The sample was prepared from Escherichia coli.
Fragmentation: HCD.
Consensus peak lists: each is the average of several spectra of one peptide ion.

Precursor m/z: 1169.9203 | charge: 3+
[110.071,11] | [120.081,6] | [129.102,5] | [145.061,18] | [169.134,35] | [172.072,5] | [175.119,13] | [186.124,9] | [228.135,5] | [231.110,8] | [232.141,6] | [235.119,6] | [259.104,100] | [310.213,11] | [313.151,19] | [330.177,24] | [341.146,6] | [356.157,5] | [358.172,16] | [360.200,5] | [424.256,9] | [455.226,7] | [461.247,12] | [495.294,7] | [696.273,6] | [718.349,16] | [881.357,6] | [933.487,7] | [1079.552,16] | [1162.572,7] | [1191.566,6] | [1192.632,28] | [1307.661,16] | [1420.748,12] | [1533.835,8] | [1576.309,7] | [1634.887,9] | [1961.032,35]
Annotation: 259.104 is b3+; 1961.032 is y17+; 1192.632 is y10+; 330.177 is a4+; 145.061 is b2+; 1307.661 is y11+; 718.349 is y6+; 358.172 is b4+; 1079.552 is y9+; 175.119 is y1+; 461.247 is y4+; 1420.748 is y12+; 110.071 is immonium H; 310.213 is internal PVL; 1634.887 is y14+; 424.256 is internal PVLN; 1533.835 is y13+; 231.110 is a3+; 455.226 is b5+; 495.294 is internal PVLNA; 235.119 is internal HP; 232.141 is y2+; 120.081 is immonium F; 341.146 is b4-NH3+; 228.135 is internal LN; 360.200 is y3+; 172.072 is internal GN
Interpretation: SGNVPVLNAGDGSNQHPTQTLLDLFTIQETQGR [0.99]
Modifications: none
Elemental formula: C149H239N45O53
Theoretical neutral mass: 3506.7390 Da
Protein match: Aspartate carbamoyltransferase catalytic subunit (pyrB, P0A786)
Protein positions: 120-152
Taxon: Escherichia coli